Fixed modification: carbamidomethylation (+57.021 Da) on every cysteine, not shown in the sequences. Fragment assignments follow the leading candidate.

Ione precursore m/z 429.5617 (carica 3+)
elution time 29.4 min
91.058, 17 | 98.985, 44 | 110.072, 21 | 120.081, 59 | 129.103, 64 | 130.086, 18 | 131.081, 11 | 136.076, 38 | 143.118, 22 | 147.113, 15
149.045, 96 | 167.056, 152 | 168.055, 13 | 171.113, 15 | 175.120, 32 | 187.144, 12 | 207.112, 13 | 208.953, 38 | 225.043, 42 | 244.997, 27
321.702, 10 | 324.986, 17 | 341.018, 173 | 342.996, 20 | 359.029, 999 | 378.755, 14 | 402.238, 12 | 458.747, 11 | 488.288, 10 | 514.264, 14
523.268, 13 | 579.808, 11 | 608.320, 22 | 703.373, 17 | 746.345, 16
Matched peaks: y1 +R (175.12), y6 (703.37), y8++ +NV (458.75), y9++ +E (523.27), y10++ +L (579.81), y11++ +G (608.32), y9-H2O++ (514.26)
Putative peptide: AGLENVDKEGVR (90%)
Mods: none | Theoretical neutral mass: 1285.6626 Da | Precursor mass error: +0.5 ppm | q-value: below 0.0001 | Protein: Small ribosomal subunit protein uS13c (rps13, D1J733) | Residues: 37-48 | Organism: Ectocarpus siliculosus | Observed mass: 1285.663 Da | Residues the ladder does not order: N5-V6, D7-V11

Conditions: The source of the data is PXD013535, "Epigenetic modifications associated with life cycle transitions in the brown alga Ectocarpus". Sample species: Ectocarpus siliculosus. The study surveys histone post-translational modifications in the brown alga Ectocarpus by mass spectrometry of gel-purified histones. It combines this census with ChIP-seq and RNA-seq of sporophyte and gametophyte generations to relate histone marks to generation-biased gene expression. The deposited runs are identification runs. Proteins were proteolysed with trypsin. Run on Q Exactive HF-X, fragmented with HCD.